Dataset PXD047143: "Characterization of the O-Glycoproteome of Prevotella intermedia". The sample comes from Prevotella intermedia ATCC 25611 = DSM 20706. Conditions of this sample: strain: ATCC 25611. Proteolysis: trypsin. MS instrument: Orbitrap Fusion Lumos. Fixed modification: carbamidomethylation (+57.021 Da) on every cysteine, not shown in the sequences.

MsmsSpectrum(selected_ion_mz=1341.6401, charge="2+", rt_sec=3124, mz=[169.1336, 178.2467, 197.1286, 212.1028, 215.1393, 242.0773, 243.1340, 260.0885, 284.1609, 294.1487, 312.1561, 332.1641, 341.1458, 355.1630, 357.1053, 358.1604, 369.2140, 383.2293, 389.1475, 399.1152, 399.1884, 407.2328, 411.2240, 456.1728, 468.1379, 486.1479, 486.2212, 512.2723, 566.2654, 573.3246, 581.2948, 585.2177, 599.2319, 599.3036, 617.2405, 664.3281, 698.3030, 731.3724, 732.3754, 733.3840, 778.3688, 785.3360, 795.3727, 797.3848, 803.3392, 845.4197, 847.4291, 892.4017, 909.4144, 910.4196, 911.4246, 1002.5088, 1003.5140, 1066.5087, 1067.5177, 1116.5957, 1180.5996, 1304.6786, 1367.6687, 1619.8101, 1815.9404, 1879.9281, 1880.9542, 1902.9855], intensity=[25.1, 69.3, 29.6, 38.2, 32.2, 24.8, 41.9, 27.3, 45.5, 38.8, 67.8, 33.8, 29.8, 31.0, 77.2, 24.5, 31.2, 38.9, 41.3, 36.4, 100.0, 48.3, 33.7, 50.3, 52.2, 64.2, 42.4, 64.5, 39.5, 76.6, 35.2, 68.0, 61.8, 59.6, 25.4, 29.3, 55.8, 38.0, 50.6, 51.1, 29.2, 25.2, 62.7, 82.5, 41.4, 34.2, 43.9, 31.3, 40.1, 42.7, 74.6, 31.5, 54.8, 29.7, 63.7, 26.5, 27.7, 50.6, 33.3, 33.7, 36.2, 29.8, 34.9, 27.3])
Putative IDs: {"IEDDGSVSPVSDISTLGVNP(ox)NYLM(ox)K": 0.40, "something unlisted": 0.60}
What each peak is: 294.1487: y2; 407.2328: y3; 797.3848: y6; 911.4246: y7; 1067.5177: y9; 1180.5996: y10; 1879.9281: y17; 243.1340: b2; 358.1604: b3; 617.2405: b6; 803.3392: b8; 733.3840: y6-CH4SO; 847.4291: y7-CH4SO; 1003.5140: y9-CH4SO; 1116.5957: y10-CH4SO; 1304.6786: y12-CH4SO; 732.3754: y13-H2O²⁺; 1815.9404: y17-CH4SO; 1902.9855: y18-CH4SO; 599.2319: b6-H2O; 698.3030: b7-H2O; 785.3360: b8-H2O; 215.1393: a2; 242.0773: int DGS-H2O; 260.0885: int DGS; 284.1609: int VSP; 383.2293: int VSPV; 399.1884: int PVSD; 512.2723: int PVSDI; 599.3036: int PVSDIS